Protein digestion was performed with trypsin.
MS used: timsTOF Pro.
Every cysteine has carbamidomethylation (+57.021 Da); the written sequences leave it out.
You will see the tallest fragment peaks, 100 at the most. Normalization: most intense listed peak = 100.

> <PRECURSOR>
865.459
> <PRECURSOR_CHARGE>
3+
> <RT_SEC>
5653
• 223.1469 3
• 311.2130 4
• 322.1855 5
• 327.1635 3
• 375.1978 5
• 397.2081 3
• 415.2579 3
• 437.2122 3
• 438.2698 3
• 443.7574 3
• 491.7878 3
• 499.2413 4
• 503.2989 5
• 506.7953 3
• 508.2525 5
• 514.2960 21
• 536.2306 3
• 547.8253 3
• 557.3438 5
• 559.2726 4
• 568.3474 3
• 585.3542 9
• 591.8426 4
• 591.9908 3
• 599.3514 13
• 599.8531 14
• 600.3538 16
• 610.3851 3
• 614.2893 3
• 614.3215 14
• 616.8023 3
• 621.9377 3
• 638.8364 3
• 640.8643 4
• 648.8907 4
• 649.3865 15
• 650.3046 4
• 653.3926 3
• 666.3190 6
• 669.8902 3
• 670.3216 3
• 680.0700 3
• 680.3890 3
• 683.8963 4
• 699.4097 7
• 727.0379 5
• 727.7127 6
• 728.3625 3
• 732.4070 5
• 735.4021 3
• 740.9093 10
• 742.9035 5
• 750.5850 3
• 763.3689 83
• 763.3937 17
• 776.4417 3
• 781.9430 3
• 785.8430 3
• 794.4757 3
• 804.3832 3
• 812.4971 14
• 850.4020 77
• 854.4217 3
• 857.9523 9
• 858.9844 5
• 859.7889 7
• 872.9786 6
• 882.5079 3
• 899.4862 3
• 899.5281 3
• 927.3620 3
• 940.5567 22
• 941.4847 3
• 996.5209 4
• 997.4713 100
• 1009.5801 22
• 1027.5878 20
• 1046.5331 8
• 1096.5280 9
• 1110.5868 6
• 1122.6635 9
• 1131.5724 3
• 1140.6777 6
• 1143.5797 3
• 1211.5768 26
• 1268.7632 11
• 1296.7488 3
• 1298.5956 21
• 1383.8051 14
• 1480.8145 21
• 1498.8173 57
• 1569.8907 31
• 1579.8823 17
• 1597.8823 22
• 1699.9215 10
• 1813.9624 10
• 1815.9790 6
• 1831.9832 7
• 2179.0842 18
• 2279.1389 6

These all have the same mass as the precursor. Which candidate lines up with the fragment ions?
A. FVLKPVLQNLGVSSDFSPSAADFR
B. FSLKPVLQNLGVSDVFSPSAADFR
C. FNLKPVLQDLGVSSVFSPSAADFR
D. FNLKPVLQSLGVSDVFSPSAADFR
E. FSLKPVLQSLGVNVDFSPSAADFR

Option: D; peptide: FNLKPVLQSLGVSDVFSPSAADFR. The matched b and y ions number 11 for A, 22 for B, 21 for C, 30 for D and 14 for E.

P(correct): 0.99
Fragment matches:
- 322.19: y2
- 327.16: int. PSAA
- 375.20: b3
- 437.21: y3
- 438.27: int. PVLQ
- 499.24: y9++
- 503.30: b4
- 508.25: y4
- 514.30: b9++
- 599.35: b11++
- 599.85: b11++ M+1
- 600.35: b5
- 648.89: b12++
- 666.32: y6
- 683.90: b13-NH3++
- 699.41: b6
- 740.91: b14-H2O++
- 763.37: y7
- 812.50: b7
- 850.40: y8
- 859.79: precursor-NH3+++
- 872.98: b16++
- 940.56: b8
- 997.47: y9
- 1009.58: b9-H2O
- 1027.59: b9
- 1046.53: y20++
- 1096.53: y10
- 1110.59: y21++
- 1122.66: b10-H2O
- 1140.68: b10
- 1211.58: y11
- 1268.76: a12
- 1296.75: b12
- 1298.60: y12
- 1383.81: b13
- 1480.81: b14-H2O
- 1498.82: b14
- 1569.89: a15
- 1579.88: b15-H2O
- 1597.88: b15
- 1813.96: b17-H2O
- 1831.98: b17